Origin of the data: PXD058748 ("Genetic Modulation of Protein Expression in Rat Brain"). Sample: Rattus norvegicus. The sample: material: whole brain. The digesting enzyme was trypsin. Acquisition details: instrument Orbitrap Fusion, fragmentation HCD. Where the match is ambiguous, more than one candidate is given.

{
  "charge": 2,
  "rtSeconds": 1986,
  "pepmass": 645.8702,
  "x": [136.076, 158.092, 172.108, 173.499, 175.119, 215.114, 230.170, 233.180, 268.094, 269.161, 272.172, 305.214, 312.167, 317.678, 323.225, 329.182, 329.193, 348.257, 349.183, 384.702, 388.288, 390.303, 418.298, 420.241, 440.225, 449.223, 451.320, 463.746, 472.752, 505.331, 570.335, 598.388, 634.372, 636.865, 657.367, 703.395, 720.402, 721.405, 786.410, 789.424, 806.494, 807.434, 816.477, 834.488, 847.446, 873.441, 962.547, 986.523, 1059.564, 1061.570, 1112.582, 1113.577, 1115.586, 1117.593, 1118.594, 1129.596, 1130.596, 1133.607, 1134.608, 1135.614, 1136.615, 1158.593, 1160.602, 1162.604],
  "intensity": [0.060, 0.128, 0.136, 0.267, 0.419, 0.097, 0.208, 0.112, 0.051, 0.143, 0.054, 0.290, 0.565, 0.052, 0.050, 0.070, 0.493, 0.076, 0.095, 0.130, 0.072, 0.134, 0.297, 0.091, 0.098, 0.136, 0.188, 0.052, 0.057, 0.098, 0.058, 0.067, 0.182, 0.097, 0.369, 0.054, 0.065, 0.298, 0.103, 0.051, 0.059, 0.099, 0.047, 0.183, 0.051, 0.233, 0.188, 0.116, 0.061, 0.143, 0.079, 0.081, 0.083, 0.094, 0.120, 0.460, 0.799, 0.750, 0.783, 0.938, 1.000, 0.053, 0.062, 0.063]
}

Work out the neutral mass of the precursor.
With 1.00728 as the proton mass, (m/z − 1.00728) × 2 = 1289.726 Da.

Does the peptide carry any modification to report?
Yes. To report: a TMTpro tag on the N-terminus.

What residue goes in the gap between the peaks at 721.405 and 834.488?
A difference of 113.083 is observed; it matches leucine or isoleucine (L/I), residue mass 113.084.

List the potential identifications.
[+304.2071]-LSESLQPGR, 0.99

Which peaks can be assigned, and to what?
| m/z | ion |
|---|---|
| 175.119 | y_1+ |
| 329.193 | y_3+ |
| 570.335 | y_5+ |
| 657.367 | y_6+ |
| 786.410 | y_7+ |
| 873.441 | y_8+ |
| 418.298 | b_1+ |
| 505.331 | b_2+ |
| 634.372 | b_3+ |
| 721.405 | b_4+ |
| 834.488 | b_5+ |
| 962.547 | b_6+ |
| 158.092 | y_1-NH3+ |
| 215.114 | y_2-NH3+ |
| 312.167 | y_3-NH3+ |
| 440.225 | y_4-NH3+ |
| 384.702 | y_7-H2O++ |
| 703.395 | b_4-H2O+ |
| 816.477 | b_5-H2O+ |
| 390.303 | a_1+ |
| 806.494 | a_5+ |
| 636.865 | precursor-H2O++ |
| 329.182 | internal SLQ |
| 305.214 | whole tag |

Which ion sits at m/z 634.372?
For m/z 634.372, the assignment is b_3+: the first 3 residues (LSE), charge 1+.

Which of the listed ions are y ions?
y1, y3, y5, y6, y7 and y8.

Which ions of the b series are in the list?
b1, b2, b3, b4, b5 and b6.

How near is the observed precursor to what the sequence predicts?
Compared with the calculated m/z (645.8705), the error amounts to -0.4 ppm.